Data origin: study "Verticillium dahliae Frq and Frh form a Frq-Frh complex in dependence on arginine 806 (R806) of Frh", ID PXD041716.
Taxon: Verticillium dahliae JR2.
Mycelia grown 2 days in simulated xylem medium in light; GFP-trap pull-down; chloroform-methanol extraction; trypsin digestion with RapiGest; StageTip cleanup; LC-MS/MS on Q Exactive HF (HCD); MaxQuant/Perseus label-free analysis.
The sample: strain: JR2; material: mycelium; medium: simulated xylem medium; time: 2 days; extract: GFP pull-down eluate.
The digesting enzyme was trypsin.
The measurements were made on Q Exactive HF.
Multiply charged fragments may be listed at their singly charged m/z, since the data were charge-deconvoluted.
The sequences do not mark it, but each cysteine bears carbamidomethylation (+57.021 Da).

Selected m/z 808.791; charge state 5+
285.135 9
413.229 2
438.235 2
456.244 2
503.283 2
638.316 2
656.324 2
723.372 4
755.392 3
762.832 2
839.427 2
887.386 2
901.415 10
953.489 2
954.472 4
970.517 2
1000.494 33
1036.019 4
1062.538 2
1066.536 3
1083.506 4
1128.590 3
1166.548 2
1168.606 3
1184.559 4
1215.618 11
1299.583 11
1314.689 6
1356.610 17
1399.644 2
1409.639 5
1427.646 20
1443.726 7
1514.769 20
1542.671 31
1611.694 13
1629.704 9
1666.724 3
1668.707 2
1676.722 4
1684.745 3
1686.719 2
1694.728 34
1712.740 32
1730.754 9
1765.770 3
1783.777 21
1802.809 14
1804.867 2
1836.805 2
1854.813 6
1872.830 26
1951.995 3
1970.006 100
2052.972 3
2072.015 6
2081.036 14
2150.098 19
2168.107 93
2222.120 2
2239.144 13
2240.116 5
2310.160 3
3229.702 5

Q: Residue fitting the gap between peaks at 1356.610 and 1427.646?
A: The match is alanine (A): gap 71.036, residue mass 71.037.

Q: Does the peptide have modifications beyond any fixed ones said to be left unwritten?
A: Negative.

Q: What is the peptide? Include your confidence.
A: FHKPTVEDETDGADSTAAPTPASTVAEVSKPAAEEASTPK
Estimated probability: 0.99

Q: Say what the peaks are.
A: b2 = 285.14; b3 = 413.23; internal PASTV = 456.24; y5 = 503.28; y22^3 = 723.37; b14-H2O^2 = 762.83; b8 = 954.47; y10 = 1000.49; y21^2 = 1036.02; b9 = 1083.51; y11 = 1128.59; b10-H2O = 1166.55; b10 = 1184.56; y12 = 1215.62; b11 = 1299.58; y13 = 1314.69; b12 = 1356.61; a13 = 1399.64; b13-H2O = 1409.64; b13 = 1427.65; y14 = 1443.73; y15 = 1514.77; b14 = 1542.67; b15-H2O = 1611.69; b15 = 1629.70; b16-H2O = 1712.74; b16 = 1730.75; b17-H2O = 1783.78; b36^2 = 1804.87; b18-H2O = 1854.81; b18 = 1872.83; y20-H2O = 1952.00; y20 = 1970.01; y22-H2O = 2150.10; y22 = 2168.11; y23-NH3 = 2222.12; y23 = 2239.14; y24 = 2310.16

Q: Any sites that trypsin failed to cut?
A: Zero missed sites.

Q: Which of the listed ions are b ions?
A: b2, b3, b8, b9, b10, b11, b12, b13, b14, b15, b16, b18 and b36.